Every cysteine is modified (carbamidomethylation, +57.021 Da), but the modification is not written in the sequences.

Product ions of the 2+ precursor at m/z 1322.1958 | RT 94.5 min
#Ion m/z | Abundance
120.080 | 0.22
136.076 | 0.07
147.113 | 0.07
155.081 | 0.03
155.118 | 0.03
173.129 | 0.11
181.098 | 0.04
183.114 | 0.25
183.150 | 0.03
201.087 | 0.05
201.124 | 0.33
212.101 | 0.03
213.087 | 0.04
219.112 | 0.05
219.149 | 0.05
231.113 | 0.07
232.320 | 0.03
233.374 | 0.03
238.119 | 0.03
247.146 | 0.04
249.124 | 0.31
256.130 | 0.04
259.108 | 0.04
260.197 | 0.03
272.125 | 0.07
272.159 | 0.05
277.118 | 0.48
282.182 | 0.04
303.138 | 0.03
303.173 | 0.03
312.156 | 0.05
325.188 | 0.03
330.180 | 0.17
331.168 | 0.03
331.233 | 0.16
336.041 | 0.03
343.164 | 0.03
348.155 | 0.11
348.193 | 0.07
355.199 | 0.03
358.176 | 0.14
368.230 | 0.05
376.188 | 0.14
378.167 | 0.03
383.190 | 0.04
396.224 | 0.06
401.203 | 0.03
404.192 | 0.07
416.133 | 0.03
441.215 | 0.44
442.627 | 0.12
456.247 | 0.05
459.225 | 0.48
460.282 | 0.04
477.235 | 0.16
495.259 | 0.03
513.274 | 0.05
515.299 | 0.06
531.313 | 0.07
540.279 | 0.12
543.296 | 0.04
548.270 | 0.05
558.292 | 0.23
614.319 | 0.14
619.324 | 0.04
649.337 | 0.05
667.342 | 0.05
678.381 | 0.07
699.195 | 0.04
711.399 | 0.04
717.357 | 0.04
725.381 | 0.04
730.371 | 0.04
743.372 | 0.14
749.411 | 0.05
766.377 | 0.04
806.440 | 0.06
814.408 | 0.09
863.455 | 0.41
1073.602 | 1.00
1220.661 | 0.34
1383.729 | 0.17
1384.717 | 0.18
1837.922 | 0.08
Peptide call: EFVTVATGPTSGIYFPIGGAFAEALK
Assignment confidence: 99%
PTMs: none | Theoretical neutral mass: 2642.3632 Da | Precursor error: +5.2 ppm | Bonds covered: 15 of 25 | Protein match: TAXI family TRAP transporter solute receptor (HMPREF9195_02351, A0AA87TDX4) | Precursor neutral mass: 2642.377 Da | Order not shown by the fragments: E1-F2, V5-I13, P16-I17
Peak assignments: 120.08 (immonium F); 136.08 (immonium Y); 147.11 (y1); 155.08 (internal GP); 173.13 (internal VT-CO); 183.11 (internal VT-H2O); 201.09 (internal AE); 201.12 (internal VT); 219.11 (internal AF); 219.15 (internal FV-CO); 238.12 (internal TGP-H2O); 247.15 (internal FV); 249.12 (a2); 256.13 (internal TGP); 259.11 (b2-H2O); 260.20 (y2); 272.13 (internal AEA); 272.16 (internal TVA); 277.12 (b2); 325.19 (internal PIGG); 331.23 (y3); 343.16 (internal GPTS); 348.16 (internal FAE); 348.19 (a3); 358.18 (b3-H2O); 376.19 (b3); 396.22 (internal PIGGA); 456.25 (internal PTSGI); 459.23 (b4-H2O); 460.28 (y4); 477.24 (b4); 531.31 (y5); 543.30 (internal PIGGAF); 558.29 (b5-H2O); 678.38 (y6); 730.37 (b7-H2O); 749.41 (y7); 806.44 (y8); 863.46 (y9); 1073.60 (y11); 1220.66 (y12); 1383.73 (y13); 1837.92 (b18)

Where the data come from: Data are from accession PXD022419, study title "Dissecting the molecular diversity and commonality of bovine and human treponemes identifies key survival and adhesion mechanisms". Recorded for this sample: organism: Treponema sp. T19; material: cell pellet. The sample was digested using trypsin. The experiment used Q Exactive as its mass spectrometer.